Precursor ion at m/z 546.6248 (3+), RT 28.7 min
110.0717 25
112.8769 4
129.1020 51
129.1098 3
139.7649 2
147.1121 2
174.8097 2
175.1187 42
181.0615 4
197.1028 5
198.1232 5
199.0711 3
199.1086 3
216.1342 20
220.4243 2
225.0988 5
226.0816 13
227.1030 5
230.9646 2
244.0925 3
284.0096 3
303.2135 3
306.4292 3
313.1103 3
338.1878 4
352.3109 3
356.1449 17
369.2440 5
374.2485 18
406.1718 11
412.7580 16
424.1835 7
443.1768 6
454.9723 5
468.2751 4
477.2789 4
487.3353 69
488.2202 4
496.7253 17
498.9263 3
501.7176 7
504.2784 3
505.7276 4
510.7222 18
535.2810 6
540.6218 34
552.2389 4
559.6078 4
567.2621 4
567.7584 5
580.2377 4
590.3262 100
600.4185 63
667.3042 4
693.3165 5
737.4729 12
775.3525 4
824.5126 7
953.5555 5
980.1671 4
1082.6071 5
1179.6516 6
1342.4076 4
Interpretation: ENSKPEESHLLAKR
Conf.: 99%
PTMs: none | Calculated monoisotopic mass: 1636.8533 Da | Share of listed intensity explained: 75% | Source protein: Proenkephalin-A (PENK, P01210) | Residues: 86-99 | Species: Homo sapiens | Order not fixed by the main ion series: E1-N2, S3-K4, P5-E6
Fragment ions:
110.0717 25 immonium H
112.8769 4 unassigned
129.1020 51 unassigned
129.1098 3 unassigned
139.7649 2 unassigned
147.1121 2 unassigned
174.8097 2 unassigned
175.1187 42 y1
181.0615 4 unassigned
197.1028 5 internal-SH-28
198.1232 5 internal-SK-18
199.0711 3 unassigned
199.1086 3 internal-PE-28
216.1342 20 internal-SK
220.4243 2 unassigned
225.0988 5 internal-SH
226.0816 13 b2-18
227.1030 5 internal-PE
230.9646 2 unassigned
244.0925 3 b2
284.0096 3 unassigned
303.2135 3 y2
306.4292 3 unassigned
313.1103 3 b3-18
338.1878 4 unassigned
352.3109 3 unassigned
356.1449 17 internal-PEE
369.2440 5 y6^2
374.2485 18 y3
406.1718 11 unassigned
412.7580 16 y7^2
424.1835 7 unassigned
443.1768 6 internal-PEES
454.9723 5 unassigned
468.2751 4 y8-18^2
477.2789 4 y8^2
487.3353 69 y4
488.2202 4 unassigned
496.7253 17 unassigned
498.9263 3 unassigned
501.7176 7 unassigned
504.2784 3 unassigned
505.7276 4 unassigned
510.7222 18 b9-18^2
535.2810 6 unassigned
540.6218 34 parent-18^3
552.2389 4 unassigned
559.6078 4 unassigned
567.2621 4 b10-18^2
567.7584 5 b10-17^2
580.2377 4 internal-PEESH
590.3262 100 y10^2
600.4185 63 y5
667.3042 4 b6-18
693.3165 5 internal-PEESHL
737.4729 12 y6
775.3525 4 unassigned
824.5126 7 y7
953.5555 5 y8
980.1671 4 unassigned
1082.6071 5 unassigned
1179.6516 6 y10
1342.4076 4 unassigned

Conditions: Material from Homo sapiens was analysed. Proteins were digested with trypsin. The experiment used HCD for fragmentation.